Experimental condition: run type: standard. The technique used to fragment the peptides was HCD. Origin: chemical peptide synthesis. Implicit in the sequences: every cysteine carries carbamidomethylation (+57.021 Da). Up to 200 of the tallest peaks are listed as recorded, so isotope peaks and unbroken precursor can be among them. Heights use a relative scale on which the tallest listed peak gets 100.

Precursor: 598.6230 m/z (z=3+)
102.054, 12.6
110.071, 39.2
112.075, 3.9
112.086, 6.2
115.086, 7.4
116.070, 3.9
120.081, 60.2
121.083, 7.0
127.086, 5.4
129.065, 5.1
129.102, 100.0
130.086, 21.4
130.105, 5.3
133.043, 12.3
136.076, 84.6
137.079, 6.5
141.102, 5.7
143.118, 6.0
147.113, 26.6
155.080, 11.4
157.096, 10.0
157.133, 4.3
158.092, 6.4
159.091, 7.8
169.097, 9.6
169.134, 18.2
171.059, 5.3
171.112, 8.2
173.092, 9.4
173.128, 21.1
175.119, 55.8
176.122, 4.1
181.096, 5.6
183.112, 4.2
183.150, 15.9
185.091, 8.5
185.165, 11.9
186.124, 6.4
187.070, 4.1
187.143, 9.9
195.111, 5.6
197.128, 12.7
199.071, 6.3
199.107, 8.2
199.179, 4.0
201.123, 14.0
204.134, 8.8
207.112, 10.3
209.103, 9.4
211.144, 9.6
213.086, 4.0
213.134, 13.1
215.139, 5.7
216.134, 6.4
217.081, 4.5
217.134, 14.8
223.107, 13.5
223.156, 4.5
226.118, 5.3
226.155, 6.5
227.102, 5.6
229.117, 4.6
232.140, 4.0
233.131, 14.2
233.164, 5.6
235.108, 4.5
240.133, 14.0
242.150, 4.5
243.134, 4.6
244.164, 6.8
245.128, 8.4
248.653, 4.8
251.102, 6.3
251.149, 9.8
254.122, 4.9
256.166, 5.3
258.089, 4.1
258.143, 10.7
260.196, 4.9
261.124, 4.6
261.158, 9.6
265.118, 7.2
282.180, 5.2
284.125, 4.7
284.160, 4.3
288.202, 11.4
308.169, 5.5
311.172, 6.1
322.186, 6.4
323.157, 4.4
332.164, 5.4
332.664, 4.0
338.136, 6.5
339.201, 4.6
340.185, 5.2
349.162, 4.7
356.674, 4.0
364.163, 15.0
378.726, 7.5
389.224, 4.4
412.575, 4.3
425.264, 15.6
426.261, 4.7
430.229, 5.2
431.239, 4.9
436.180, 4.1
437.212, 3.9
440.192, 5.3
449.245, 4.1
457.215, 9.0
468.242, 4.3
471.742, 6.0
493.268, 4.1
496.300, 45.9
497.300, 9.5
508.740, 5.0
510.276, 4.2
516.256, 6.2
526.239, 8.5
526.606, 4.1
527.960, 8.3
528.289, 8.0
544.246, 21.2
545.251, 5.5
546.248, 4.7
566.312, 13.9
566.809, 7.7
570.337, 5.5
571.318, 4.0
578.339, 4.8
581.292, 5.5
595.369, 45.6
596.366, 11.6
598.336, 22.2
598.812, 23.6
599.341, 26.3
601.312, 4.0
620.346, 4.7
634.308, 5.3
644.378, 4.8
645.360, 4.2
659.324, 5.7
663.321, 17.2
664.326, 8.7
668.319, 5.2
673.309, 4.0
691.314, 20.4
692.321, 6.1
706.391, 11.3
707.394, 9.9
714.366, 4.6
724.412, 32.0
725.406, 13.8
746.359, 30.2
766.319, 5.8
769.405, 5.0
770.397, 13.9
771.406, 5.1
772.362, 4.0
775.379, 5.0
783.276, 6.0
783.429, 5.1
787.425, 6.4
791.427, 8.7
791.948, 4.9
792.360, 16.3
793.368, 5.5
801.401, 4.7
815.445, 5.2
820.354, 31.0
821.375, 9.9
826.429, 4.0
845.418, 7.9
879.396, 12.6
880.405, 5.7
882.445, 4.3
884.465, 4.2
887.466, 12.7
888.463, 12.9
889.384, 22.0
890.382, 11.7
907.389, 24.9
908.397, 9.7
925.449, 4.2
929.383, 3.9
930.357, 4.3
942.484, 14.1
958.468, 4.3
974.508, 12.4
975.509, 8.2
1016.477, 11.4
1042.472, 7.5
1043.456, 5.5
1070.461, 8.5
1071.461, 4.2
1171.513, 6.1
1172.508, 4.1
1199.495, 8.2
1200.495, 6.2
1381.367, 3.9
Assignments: imm E (102.054), imm H (110.071), imm R-NH3 (112.086), imm F (120.081), imm F M+1 (121.083), imm Y (136.076), imm Y M+1 (137.079), internal VA-CO (143.118), y1-NH3 (158.092), internal VA (171.112), y1 (175.119), y1 M+1 (176.122), internal GE (187.070), internal ES-H2O (199.071), internal EV-CO (201.123), internal SF-CO (207.112), internal AH (209.103), y3++ (213.134), internal ES (217.081), internal SY-CO (223.107), internal HL-CO (223.156), internal EV (229.117), internal SF (235.108), y4++ (248.653), internal SY (251.102), internal HL (251.149), b2-NH3 (254.122), y2 (288.202), internal VAH (308.169), internal AHL (322.186), y3 (425.264), internal EVAH (437.212), b4-NH3 (440.192), b4 (457.215), y4 (496.300), y4 M+1 (497.300), a5 (516.256), b5-H2O (526.239), b5 (544.246), b5 M+1 (545.251), y5-NH3 (578.339), y5 (595.369), y5 M+1 (596.366), a6 (663.321), a6 M+1 (664.326), b6-H2O (673.309), b6 (691.314), b6 M+1 (692.321), y6-H2O (706.391), y6-H2O M+1 (707.394), y6 (724.412), a7 (792.360), a7 M+1 (793.368), b7 (820.354), a8 (879.396), a8 M+1 (880.405), y7 (887.466), y7 M+1 (888.463), b8-H2O (889.384), b8-H2O M+1 (890.382), b8 (907.389), b8 M+1 (908.397), y8 (974.508), y8 M+1 (975.509), b9 (1070.461), b9 M+1 (1071.461), b10 (1199.495), b10 M+1 (1200.495)
Peptide candidates:
* NRGESFESYEVAHLR: 0.99
Elemental formula: C77H116N24O26; Calculated mass: 1792.8493 Da; Mass error: -1.2 ppm; Neutral mass: 1792.847 Da